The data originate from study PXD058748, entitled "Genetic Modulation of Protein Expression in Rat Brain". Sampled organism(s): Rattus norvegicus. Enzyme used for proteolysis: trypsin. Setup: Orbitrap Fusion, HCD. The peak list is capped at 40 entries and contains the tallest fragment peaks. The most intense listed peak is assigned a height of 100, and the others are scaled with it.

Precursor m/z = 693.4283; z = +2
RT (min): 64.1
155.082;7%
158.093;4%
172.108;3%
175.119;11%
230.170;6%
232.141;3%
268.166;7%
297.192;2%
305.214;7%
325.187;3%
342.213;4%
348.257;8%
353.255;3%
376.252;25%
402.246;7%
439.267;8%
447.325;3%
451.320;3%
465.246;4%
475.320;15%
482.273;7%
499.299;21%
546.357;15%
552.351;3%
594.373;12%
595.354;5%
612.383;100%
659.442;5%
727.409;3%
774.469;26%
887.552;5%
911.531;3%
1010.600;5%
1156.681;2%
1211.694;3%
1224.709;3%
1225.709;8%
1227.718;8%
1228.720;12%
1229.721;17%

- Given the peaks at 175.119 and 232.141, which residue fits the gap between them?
  Gap 57.022: glycine (G), residue mass 57.021.

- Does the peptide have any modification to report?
  Yes. The peptide carries the following: a TMTpro tag on the N-terminus.

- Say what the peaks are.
  175.119 [y1] | 232.141 [y2] | 402.246 [y4] | 499.299 [y5] | 612.383 [y6] | 727.409 [y7] | 911.531 [y9] | 1010.600 [y10] | 376.252 [b1] | 475.320 [b2] | 546.357 [b3] | 659.442 [b4] | 774.469 [b5] | 887.552 [b6] | 158.093 [y1-17] | 482.273 [y5-17] | 595.354 [y6-17] | 348.257 [a1] | 447.325 [a2] | 155.082 [int(PG)] | 268.166 [int(LPG)] | 325.187 [int(PGLG)] | 305.214 [tag ion]

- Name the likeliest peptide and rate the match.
  1) [TMTpro]-AVAIDLPGLGR (prob. 0.99)

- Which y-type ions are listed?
  y1, y2, y4, y5, y6, y7, y9 and y10.

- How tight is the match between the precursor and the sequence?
  Expected m/z 693.4254; deviation +4.2 ppm.

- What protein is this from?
  Putative protein-lysine deacylase ABHD14B (Abhd14b, Q6DGG1), residues 64 to 74.